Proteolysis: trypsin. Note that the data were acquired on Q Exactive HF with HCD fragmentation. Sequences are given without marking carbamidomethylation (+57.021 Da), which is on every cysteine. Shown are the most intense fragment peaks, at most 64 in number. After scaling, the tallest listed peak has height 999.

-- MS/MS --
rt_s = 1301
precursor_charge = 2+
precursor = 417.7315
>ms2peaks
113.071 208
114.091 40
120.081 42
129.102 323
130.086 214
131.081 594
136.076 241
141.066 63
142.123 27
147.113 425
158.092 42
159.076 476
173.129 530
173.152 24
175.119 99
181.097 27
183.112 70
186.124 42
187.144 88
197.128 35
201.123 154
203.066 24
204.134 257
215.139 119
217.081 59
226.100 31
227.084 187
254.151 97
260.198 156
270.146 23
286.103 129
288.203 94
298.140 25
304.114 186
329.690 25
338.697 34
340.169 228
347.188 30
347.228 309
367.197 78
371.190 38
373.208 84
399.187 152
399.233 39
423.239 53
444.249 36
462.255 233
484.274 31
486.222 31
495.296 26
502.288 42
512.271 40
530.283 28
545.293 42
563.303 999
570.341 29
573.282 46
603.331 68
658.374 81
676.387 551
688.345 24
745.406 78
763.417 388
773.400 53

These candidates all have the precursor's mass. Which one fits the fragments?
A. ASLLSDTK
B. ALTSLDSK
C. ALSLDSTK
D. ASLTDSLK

Answer: D
Count the b and y ions that match: 7 for A, 5 for B, 4 for C and 11 for D.

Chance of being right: 99%
Assigned peaks:
* 147.113 = y1
* 260.198 = y2
* 347.228 = y3
* 462.255 = y4
* 563.303 = y5
* 676.387 = y6
* 338.697 = y6^2+
* 763.417 = y7
* 159.076 = b2
* 373.208 = b4
* 688.345 = b7
* 129.102 = y1-18
* 130.086 = y1-17
* 444.249 = y4-18
* 545.293 = y5-18
* 658.374 = y6-18
* 329.690 = y6-18^2+
* 745.406 = y7-18
* 141.066 = b2-18
* 254.151 = b3-18
* 131.081 = a2
* 173.129 = internal-SL-28
* 183.112 = internal-SL-18
* 187.144 = internal-LT-28
* 197.128 = internal-LT-18
* 201.123 = internal-SL
* 203.066 = internal-DS
* 215.139 = internal-LT
* 217.081 = internal-TD
* 286.103 = internal-TDS-18
* 304.114 = internal-TDS